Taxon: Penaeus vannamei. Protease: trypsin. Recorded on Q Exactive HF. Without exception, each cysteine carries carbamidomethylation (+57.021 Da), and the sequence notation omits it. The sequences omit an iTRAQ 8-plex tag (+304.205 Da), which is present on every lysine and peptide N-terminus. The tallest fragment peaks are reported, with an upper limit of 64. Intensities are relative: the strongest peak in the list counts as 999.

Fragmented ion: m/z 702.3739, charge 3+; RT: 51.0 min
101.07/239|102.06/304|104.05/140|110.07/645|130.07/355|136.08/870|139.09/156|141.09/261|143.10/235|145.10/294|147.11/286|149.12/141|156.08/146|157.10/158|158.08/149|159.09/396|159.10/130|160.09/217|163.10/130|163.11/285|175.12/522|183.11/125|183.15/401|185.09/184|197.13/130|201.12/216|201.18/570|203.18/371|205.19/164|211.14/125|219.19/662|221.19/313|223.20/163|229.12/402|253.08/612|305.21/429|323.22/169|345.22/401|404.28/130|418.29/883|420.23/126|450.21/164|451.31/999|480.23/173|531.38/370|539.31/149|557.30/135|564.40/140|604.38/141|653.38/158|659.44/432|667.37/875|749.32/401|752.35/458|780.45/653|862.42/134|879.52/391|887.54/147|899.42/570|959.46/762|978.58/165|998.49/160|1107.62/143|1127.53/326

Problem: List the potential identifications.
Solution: LLQLDGTTPICEDIGR
Estimated confidence: near certain, 99%
Lower-ranked matches: none close

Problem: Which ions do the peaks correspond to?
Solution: b1 at 418.29, y8 at 959.46, y1 at 175.12, b3 at 659.44, y6 at 749.32, y3 at 345.22, b2 at 531.38, Imm-E at 102.06, Imm-Q at 101.07, y8++ at 480.23, b5 at 887.54

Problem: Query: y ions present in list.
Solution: y1, y3, y6 and y8.

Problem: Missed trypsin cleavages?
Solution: None.

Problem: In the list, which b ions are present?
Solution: b1, b2, b3 and b5.